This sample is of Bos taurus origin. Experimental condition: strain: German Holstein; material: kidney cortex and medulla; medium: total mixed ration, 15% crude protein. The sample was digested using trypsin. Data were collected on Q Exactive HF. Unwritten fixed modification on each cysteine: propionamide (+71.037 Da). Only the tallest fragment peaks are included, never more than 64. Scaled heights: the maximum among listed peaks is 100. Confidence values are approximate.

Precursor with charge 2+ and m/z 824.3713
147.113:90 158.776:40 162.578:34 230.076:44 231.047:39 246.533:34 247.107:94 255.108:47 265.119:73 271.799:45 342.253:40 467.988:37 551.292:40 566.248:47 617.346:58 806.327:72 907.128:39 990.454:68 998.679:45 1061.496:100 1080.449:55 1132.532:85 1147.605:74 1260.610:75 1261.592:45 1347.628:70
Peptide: GDGASGAAAEEDEELVK, probability 99%
Elemental formula: C66H106N18O31; Monoisotopic mass: 1646.7271 Da; Precursor mass error: +0.6 ppm
Peak annotations: y1 = 147.113 | y5 = 617.346 | y8 = 990.454 | y9 = 1061.496 | y10 = 1132.532 | y12 = 1260.610 | y13 = 1347.628 | b3 = 230.076